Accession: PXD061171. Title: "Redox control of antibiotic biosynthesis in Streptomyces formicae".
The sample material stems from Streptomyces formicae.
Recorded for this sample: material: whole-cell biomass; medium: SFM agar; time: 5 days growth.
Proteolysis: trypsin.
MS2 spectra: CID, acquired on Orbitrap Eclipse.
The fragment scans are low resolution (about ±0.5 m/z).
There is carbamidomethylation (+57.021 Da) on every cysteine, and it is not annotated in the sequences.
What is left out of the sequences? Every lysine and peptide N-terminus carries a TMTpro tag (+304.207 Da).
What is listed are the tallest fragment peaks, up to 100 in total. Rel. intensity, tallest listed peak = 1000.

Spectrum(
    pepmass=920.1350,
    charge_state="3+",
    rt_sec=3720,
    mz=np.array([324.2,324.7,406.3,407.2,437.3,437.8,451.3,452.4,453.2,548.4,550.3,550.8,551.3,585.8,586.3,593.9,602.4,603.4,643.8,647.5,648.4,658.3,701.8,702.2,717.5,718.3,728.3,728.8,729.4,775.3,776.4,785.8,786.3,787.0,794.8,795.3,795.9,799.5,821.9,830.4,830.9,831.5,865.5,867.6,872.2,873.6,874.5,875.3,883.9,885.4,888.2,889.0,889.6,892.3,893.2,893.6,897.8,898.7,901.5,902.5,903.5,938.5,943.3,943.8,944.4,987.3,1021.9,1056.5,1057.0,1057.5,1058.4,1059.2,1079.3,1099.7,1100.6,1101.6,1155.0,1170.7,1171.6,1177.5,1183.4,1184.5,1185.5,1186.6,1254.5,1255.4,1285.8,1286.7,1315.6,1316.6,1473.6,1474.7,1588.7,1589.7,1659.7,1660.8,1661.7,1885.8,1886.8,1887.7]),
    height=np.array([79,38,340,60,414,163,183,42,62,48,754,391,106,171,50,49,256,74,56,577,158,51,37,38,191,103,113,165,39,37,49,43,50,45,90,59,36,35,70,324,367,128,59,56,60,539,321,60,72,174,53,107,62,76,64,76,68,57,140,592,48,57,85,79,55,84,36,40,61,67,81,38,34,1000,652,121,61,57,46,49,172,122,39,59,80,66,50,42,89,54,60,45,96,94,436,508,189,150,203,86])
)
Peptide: TPVDPAGDEESADAPEPEPVK [99%]
Mods: only the fixed ones
Molecular formula: C107[13C]14H190N24[15N]4O44
Theoretical neutral mass: 2757.3842 Da
Cleavages seen: 16 of 20
Organism: Streptomyces formicae
Precursor neutral mass: 2757.383 Da
Order taken from the database: P2-V3, P5-A6, G7-D8, P15-E16
Peak labels: y7 at 1099.7, y2 at 550.3, y7 M+1 at 1100.6, y3 at 647.5, y5 at 873.6, b14 M+1 at 1660.8, b14 at 1659.7, y5++ at 437.3, b1 at 406.3, b14++ at 830.4, y5 M+1 at 874.5, b3 at 602.4, b16 M+1 at 1886.8, b4 at 717.5, y1 at 451.3, b6 at 885.4, y8++ at 585.8, b12-H2O++ or b12-NH3++ at 728.8, y3 M+1 at 648.4, b16 at 1885.8, b4 M+1 at 718.3, b13 at 1588.7, b13 M+1 at 1589.7, b13++ at 794.8, b10 at 1315.6, b16++ at 943.3, b3 M+1 at 603.4, b8 at 1057.5, b1 M+1 at 407.2, b12 at 1473.6, b9 at 1186.6, y8 at 1170.7, b6-H2O at 867.6, b10 M+1 at 1316.6, b10++ at 658.3, y9 at 1285.8, y4 at 776.4, y8 M+1 at 1171.6, b12 M+1 at 1474.7, y12++ at 787.0, y1 M+1 at 452.4, y9 M+1 at 1286.7, b18++ at 1056.5, b11++ at 701.8, y18++ at 1079.3